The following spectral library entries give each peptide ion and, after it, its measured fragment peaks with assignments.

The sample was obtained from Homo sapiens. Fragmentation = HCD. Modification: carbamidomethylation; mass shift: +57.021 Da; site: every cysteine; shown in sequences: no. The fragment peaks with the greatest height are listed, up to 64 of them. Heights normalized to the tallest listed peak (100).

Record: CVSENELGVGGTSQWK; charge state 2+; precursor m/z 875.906
129.103	22	y1-H2O
130.086	10	y1-NH3
133.043	18	a1
141.102	6	?
147.112	15	y1
169.097	5	?
175.119	6	?
187.090	3	?
199.071	6	int. SE-H2O
200.140	3	?
215.085	9	?
216.097	4	int. SQ
217.082	3	int. SE
218.150	4	?
226.119	3	?
232.112	100	a2
240.135	4	?
244.093	5	int. EN
252.099	6	?
260.106	20	b2
269.125	3	?
289.187	3	?
329.129	12	b3-H2O
331.124	4	int. SEN
333.194	18	y2
339.167	3	?
347.139	6	b3
356.156	3	?
376.219	18	?
384.153	16	?
439.220	3	?
439.708	3	?
441.152	3	?
441.211	3	?
444.228	5	y3-NH3
455.191	6	?
460.164	4	?
475.289	12	?
526.228	6	?
548.286	5	y4
609.264	4	?
665.319	4	?
702.245	5	b6-NH3
706.353	13	y6
723.346	3	?
729.351	3	?
763.377	31	y7
823.896	3	?
828.411	3	?
862.448	10	y8
868.415	4	?
906.476	10	?
907.467	3	?
919.469	28	y9
920.459	21	?
1032.542	15	y10
1033.560	5	?
1058.459	10	?
1120.618	4	?
1121.583	3	?
1191.647	4	?
1275.627	4	y12
1491.717	6	y14
1706.088	3	?
Confidence in the match: 99%

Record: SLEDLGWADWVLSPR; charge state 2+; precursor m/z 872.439
110.071	8	?
115.086	4	?
120.080	42	?
126.055	27	?
130.064	5	?
136.075	8	?
138.054	100	?
144.065	6	?
159.091	14	imm W
167.035	4	?
168.065	30	?
173.128	82	a2
175.119	30	y1
186.075	17	?
197.045	5	?
201.123	76	b2
204.086	37	?
237.133	5	?
240.134	5	?
245.076	26	int. ED
255.144	6	y2-NH3
269.184	5	?
272.171	43	y2
274.091	23	?
276.132	6	?
292.101	5	?
312.155	8	b3-H2O
330.166	14	b3
358.159	8	int. LED
359.202	44	y3
366.138	7	?
384.239	6	?
427.182	19	b4-H2O
444.222	7	?
445.188	27	b4
448.218	9	?
472.287	25	y4
513.261	4	?
530.281	9	?
547.764	14	?
566.806	5	?
571.353	27	y5
580.269	20	?
615.304	5	b6
626.265	5	?
627.261	18	?
672.328	5	?
698.329	5	?
710.395	7	?
726.326	33	?
748.363	27	?
757.432	42	y6
854.420	18	?
895.431	5	?
943.500	64	y8
1094.513	4	?
1129.579	37	y9
1139.579	6	?
1140.601	6	?
1186.594	99	y10
1196.597	17	?
1299.678	17	y11
1414.703	17	y12
1544.770	4	?
Confidence in the match: 99%

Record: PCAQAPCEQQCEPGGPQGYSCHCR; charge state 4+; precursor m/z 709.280
115.086	16	?
126.055	4	?
129.065	5	?
129.102	10	?
133.042	6	imm C(cam)
155.081	4	int. PG
159.090	6	?
175.118	13	y1
199.071	4	?
212.101	5	int. PGG
226.117	6	int. PQ
226.598	6	?
230.093	11	a2
240.096	5	?
242.148	4	?
258.088	22	b2
262.083	6	int. CE-CO
274.091	16	?
290.079	12	int. CE
296.124	4	?
329.126	23	b3
335.147	5	y2
387.133	7	int. PCE
400.121	5	?
404.160	5	?
437.212	6	int. PGGPQ
457.182	26	b4
459.190	5	y12³⁺
459.526	5	y12³⁺ 13C
500.227	6	a5
511.195	6	b5-NH3
515.188	19	int. PCEQ
528.224	49	b5
582.732	17	y9²⁺
611.245	12	y10²⁺
626.257	4	?
639.753	13	y11²⁺
643.251	6	int. PCEQQ
679.258	4	?
679.771	5	y12-NH3²⁺
688.282	100	y12²⁺
694.296	4	?
700.294	12	?
719.271	17	y5
743.796	17	y13-H2O²⁺
752.802	5	y13²⁺
785.302	5	b7
824.312	5	y14-NH3²⁺
832.820	4	y14²⁺
888.349	5	y15-NH3²⁺
890.443	5	?
890.931	16	?
897.344	4	?
908.870	4	?
914.350	5	b8
939.358	23	y7
973.393	4	?
992.466	5	?
1090.524	6	?
1101.468	5	?
1164.453	10	y9
1165.481	5	?
1278.503	4	y11
1375.562	12	y12
Confidence in the match: 99%

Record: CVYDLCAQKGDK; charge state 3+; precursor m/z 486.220
110.071	10	?
116.016	8	?
119.049	5	?
120.081	9	?
127.086	8	?
129.102	28	y1-H2O
130.049	2	?
130.086	13	y1-NH3
133.043	29	a1
136.075	72	imm Y
141.102	16	?
143.117	2	?
147.113	15	y1
155.081	3	?
159.076	2	?
161.038	7	?
169.097	6	?
173.091	2	?
175.119	12	?
183.149	14	?
187.090	10	?
187.143	8	?
197.128	6	?
201.124	10	?
211.144	10	?
214.100	3	?
215.084	25	?
215.137	2	?
232.111	100	a2
233.091	8	?
235.142	5	?
240.133	8	?
243.080	2	?
251.102	11	int. YD-CO
258.144	14	?
260.106	13	b2
276.154	19	?
279.097	20	int. YD
316.154	6	?
319.162	12	y3
340.188	13	?
360.131	3	int. CAQ
389.238	3	?
403.695	7	y7²⁺
423.167	3	b3
429.246	3	y4-H2O
447.255	7	y4
460.237	17	y8²⁺
500.245	5	?
517.751	13	y9²⁺
538.199	5	b4
553.273	8	?
558.289	2	y5-NH3
575.308	3	y5
599.280	15	y10²⁺
602.321	3	?
631.301	6	?
646.350	18	y6
652.844	6	?
656.333	2	?
660.276	2	?
806.382	23	y7
919.461	7	y8
1034.490	7	y9
Confidence in the match: 90%

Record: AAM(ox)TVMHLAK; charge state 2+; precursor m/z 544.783
110.071	9	imm H
115.086	33	a2
129.102	20	y1-H2O
130.086	8	y1-NH3
136.076	6	?
138.055	8	?
143.081	32	b2
147.113	36	y1
202.053	6	?
218.149	24	y2
226.119	7	b3-CH4SO
249.091	8	int. M(ox)T
250.987	34	?
269.106	11	int. MH
290.116	27	b3
331.233	22	y3
368.176	9	int. VMH
373.153	7	b4-H2O
382.189	10	int. MHL
391.163	9	b4
391.219	19	y7-H2O²⁺
405.457	6	?
428.239	6	?
441.745	27	y8-CH4SO²⁺
453.225	5	int. MHLA
454.972	8	?
462.235	7	?
464.740	34	y8-H2O²⁺
468.289	24	y4
468.971	6	?
472.222	12	b5-H2O
473.747	40	y8²⁺
477.262	12	y9-CH4SO²⁺
478.975	7	?
487.257	9	?
499.246	8	?
500.259	8	y9-H2O²⁺
503.781	5	?
504.275	8	?
509.265	10	y9²⁺
512.254	6	?
512.783	23	precursor-CH4SO²⁺
514.245	22	?
515.252	42	?
523.255	81	?
526.889	21	?
527.259	8	?
530.262	44	?
536.261	63	?
582.307	21	y5-NH3
590.282	7	?
599.331	71	y5
615.903	6	?
653.345	8	?
660.079	6	?
698.400	51	y6
706.340	7	?
720.407	7	?
767.585	7	?
799.449	100	y7
800.463	41	?
882.482	27	y8-CH4SO
920.425	19	?
946.486	29	y8
Confidence in the match: 99%